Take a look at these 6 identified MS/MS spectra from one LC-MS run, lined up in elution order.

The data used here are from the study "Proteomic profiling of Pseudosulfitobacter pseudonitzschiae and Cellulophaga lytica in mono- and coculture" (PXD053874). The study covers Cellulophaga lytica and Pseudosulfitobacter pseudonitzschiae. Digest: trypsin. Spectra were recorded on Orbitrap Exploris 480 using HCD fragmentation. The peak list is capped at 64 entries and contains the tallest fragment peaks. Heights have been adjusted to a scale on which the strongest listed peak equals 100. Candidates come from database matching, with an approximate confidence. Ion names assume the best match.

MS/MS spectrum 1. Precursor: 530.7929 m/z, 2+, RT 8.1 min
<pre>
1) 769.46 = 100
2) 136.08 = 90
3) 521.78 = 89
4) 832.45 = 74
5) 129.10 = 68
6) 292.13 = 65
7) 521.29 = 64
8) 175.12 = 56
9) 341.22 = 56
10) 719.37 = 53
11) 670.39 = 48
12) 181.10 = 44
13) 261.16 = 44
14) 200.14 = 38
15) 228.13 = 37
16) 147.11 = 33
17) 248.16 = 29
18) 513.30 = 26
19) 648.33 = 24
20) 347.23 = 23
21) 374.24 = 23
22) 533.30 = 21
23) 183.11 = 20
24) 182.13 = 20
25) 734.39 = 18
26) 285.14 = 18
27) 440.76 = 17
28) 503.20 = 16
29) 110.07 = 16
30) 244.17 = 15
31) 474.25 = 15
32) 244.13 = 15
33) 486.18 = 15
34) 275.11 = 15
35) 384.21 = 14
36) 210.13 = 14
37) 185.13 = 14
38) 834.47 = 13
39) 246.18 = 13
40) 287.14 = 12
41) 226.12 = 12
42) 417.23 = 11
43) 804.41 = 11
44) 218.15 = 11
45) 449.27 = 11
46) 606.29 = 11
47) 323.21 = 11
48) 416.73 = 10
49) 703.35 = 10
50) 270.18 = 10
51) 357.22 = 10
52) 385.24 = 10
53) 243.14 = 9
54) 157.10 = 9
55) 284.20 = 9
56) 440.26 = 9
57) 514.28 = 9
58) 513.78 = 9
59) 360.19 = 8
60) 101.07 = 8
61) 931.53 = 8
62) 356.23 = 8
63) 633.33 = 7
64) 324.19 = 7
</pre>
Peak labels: 147.11 y1+ +K, 244.17 y2+ +P, 341.22 y3+ +P, 670.39 y6+ +SNK, 769.46 y7+ +V, 292.13 b2+ +YQ, 129.10 y1-H2O+, 323.21 y3-H2O+, 324.19 y3-NH3+, 440.26 y8-H2O++, 275.11 b2-NH3+, 521.78 p-H2O++, 101.07 imm. Q, 136.08 imm. Y
Likeliest peptide: YQVSNKPPK
Confidence: firm, 99%
Modified residues: none | Molecular formula: C48H77N13O14 | Cleavages seen: 5 of 8 | Neutral mass: 1059.571 Da

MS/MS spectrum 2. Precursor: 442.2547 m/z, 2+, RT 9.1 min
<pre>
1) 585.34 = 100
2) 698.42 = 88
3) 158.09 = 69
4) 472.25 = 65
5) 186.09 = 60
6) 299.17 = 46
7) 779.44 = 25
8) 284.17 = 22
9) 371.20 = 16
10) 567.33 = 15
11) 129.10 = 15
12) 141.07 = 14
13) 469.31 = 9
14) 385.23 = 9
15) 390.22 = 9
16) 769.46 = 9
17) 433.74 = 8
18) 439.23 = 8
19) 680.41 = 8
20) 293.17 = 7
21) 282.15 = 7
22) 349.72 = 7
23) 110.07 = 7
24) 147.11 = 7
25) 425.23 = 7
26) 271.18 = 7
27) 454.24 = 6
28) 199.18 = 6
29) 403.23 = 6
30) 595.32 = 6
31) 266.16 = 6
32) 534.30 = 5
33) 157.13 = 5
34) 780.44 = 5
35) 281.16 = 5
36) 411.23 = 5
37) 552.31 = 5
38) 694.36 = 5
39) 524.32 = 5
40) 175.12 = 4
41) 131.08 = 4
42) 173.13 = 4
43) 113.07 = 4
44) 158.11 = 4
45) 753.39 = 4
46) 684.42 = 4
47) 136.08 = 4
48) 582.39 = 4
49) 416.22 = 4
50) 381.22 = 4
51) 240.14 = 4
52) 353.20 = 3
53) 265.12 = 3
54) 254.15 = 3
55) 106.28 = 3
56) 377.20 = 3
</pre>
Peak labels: 147.11 y1+ +K, 284.17 y2+ +H, 371.20 y3+ +S, 472.25 y4+ +T, 585.34 y5+ +I, 293.17 y5++, 698.42 y6+ +L, 349.72 y6++, 769.46 y7+ +A, 385.23 y7++, 186.09 b2+ +NA, 299.17 b3+ +L, 129.10 y1-H2O+, 266.16 y2-H2O+, 353.20 y3-H2O+, 454.24 y4-H2O+, 680.41 y6-H2O+, 281.16 b3-H2O+, 282.15 b3-NH3+, 158.09 a2+, 271.18 a3+, 433.74 p-NH3++, 439.23 internal-ITSH, 110.07 imm. H
Likeliest peptide: NALITSHK
Confidence: firm, 99%
Modified residues: none | Molecular formula: C38H66N12O12 | Cleavages seen: 7 of 7 | Neutral mass: 882.495 Da

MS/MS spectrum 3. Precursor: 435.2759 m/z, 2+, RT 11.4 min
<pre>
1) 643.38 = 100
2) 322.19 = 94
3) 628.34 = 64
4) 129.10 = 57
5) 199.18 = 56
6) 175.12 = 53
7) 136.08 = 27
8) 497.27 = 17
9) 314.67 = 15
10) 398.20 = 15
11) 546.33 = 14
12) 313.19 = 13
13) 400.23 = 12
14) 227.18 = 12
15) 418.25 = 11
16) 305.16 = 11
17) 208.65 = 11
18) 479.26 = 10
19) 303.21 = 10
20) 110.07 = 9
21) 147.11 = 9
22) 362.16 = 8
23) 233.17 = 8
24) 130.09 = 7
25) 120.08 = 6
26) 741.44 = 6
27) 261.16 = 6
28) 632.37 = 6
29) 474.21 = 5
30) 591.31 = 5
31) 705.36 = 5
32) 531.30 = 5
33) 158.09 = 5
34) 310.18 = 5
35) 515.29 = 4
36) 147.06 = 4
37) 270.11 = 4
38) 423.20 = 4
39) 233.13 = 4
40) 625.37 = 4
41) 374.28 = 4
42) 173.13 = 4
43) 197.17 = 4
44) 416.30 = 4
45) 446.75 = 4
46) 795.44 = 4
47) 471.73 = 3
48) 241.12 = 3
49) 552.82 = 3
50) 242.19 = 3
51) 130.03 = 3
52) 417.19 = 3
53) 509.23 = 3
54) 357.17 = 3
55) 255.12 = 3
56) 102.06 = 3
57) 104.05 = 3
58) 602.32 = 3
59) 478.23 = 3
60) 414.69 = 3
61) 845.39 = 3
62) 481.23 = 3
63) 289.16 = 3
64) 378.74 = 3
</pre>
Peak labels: 147.11 y1+ +K, 374.28 y3+ +KV, 546.33 y5+ +GD, 643.38 y6+ +P, 322.19 y6++, 378.74 y7++ +L, 227.18 b2+ +LL, 129.10 y1-H2O+, 130.09 y1-NH3+, 625.37 y6-H2O+, 313.19 y6-H2O++, 199.18 a2+, 270.11 internal-PGD, 398.20 internal-PGDK, 497.27 internal-PGDKV
Likeliest peptide: LLPGDKVK
Confidence: firm, 98%
Modified residues: none | Molecular formula: C40H72N10O11 | Cleavages seen: 5 of 7 | Neutral mass: 868.537 Da

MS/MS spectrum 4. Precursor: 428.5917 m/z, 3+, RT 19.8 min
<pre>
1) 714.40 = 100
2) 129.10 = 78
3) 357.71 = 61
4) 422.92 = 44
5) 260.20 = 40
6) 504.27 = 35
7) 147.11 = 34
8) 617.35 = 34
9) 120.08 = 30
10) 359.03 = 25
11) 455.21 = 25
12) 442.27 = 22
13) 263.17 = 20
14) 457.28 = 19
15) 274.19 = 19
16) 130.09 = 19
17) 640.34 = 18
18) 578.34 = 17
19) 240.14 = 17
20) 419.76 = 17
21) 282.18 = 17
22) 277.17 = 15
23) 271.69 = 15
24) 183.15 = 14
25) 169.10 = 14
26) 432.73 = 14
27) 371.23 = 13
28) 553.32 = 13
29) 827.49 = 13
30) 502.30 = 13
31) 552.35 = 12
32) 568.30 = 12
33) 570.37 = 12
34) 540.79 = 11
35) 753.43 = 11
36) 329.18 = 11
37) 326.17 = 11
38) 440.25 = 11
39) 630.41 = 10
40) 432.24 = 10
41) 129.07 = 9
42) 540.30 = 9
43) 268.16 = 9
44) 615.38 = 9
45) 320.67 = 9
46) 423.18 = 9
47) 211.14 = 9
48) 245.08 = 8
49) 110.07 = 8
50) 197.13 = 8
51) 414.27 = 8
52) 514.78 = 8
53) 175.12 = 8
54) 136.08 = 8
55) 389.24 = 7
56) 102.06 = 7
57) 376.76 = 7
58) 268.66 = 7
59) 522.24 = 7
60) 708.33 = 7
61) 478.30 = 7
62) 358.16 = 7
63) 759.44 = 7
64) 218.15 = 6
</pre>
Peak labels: 147.11 y1+ +K, 260.20 y2+ +L, 389.24 y3+ +E, 504.27 y4+ +D, 617.35 y5+ +L, 714.40 y6+ +P, 357.71 y6++, 827.49 y7+ +L, 478.30 y8++ +K, 578.34 y10++ +AE, 329.18 b3+ +KAE, 457.28 b4+ +K, 129.10 y1-H2O+, 130.09 y1-NH3+, 371.23 y3-H2O+, 440.25 b4-NH3+, 552.35 b5-H2O+, 277.17 b5-NH3++, 422.92 p-NH3+++, 183.15 internal-LP-CO, 211.14 internal-LP, 245.08 internal-DE, 358.16 internal-LDE, 442.27 internal-AEKL, 455.21 internal-PLDE, 568.30 internal-PLDEL, 102.06 imm. E
Likeliest peptide: KAEKLPLDELK
Confidence: firm, 99%
Modified residues: none | Molecular formula: C58H102N14O18 | Cleavages seen: 9 of 10 | Neutral mass: 1282.753 Da

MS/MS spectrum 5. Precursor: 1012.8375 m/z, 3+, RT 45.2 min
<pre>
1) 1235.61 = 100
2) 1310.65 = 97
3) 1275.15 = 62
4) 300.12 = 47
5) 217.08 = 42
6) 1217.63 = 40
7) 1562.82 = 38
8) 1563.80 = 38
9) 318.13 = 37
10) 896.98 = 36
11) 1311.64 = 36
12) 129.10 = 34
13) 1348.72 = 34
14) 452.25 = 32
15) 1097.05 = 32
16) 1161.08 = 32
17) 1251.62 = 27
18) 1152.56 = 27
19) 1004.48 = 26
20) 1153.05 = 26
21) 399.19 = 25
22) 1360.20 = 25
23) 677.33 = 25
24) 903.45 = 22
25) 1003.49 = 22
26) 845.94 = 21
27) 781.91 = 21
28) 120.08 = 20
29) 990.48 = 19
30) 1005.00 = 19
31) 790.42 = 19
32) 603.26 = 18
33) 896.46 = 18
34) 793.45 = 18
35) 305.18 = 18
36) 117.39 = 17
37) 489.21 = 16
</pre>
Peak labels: 305.18 y3+ +ASK, 452.25 y4+ +F, 793.45 y7+ +DLI, 1562.82 y14+, 781.91 y14++, 845.94 y15++ +K, 896.46 y16++ +T, 1097.05 y20++, 1161.08 y21++ +Q, 1217.63 y22++ +L, 1275.15 y23++ +D, 1310.65 y24++ +A, 1360.20 y25++ +V, 217.08 b2+ +TD, 318.13 b3+ +T, 603.26 b6+ +VAD, 129.10 y1-H2O+, 1152.56 y21-NH3++, 300.12 b3-H2O+, 399.19 b4-H2O+, 120.08 imm. F
Likeliest peptide: TDTVADLQNATDTKPTAEEIEDLIFASK
Confidence: good, 90%
Modified residues: none | Molecular formula: C130H210N32O51 | Cleavages seen: 13 of 27 | Neutral mass: 3035.491 Da

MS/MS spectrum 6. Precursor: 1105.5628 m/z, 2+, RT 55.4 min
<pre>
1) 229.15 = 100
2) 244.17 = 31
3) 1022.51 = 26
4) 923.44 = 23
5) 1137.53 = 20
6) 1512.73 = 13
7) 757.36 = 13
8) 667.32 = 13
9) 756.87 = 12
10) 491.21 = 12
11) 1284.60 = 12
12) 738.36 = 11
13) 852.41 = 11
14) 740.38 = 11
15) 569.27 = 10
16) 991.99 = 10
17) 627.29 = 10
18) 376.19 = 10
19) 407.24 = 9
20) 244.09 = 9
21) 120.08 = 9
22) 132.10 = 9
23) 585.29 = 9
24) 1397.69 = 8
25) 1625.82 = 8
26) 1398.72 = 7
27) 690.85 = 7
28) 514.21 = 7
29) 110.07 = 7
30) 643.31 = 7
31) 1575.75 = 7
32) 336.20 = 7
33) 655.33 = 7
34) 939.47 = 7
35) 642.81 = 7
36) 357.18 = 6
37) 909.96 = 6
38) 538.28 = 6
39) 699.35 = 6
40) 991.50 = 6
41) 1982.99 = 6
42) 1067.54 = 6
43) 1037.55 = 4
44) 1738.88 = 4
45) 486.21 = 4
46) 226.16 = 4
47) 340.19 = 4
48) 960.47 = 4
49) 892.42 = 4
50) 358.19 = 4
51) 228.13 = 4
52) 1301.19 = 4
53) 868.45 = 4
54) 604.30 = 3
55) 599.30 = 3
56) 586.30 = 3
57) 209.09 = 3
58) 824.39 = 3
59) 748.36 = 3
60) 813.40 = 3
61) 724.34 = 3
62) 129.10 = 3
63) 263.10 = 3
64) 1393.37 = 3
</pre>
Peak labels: 132.10 y1+ +L, 229.15 y2+ +P, 358.19 y3+ +E, 336.20 b3+ +VVH, 407.24 b4+ +A, 538.28 b5+ +M, 667.32 b6+ +E, 738.36 b7+ +A, 852.41 b8+ +N, 923.44 b9+ +A, 1022.51 b10+ +V, 1137.53 b11+ +D, 569.27 b11++, 1284.60 b12+ +F, 642.81 b12++, 1397.69 b13+ +L, 699.35 b13++, 1512.73 b14+ +D, 756.87 b14++, 1625.82 b15+ +L, 813.40 b15++, 1738.88 b16+ +L, 991.50 b18++ +NE, 340.19 y3-H2O+, 690.85 b13-NH3++, 748.36 b14-NH3++, 228.13 internal-LN, 244.09 internal-NE, 263.10 internal-DF, 357.18 internal-LNE, 376.19 internal-DFL, 491.21 internal-DFLD, 110.07 imm. H, 120.08 imm. F, 643.31 b12++ M+1, 757.36 b14++ M+1, 991.99 b18++ M+1
Likeliest peptide: VVHAMEANAVDFLDLLNEPL
Confidence: firm, 99%
Modified residues: none | Molecular formula: C99H156N24O31S | Cleavages seen: 17 of 19 | Neutral mass: 2209.111 Da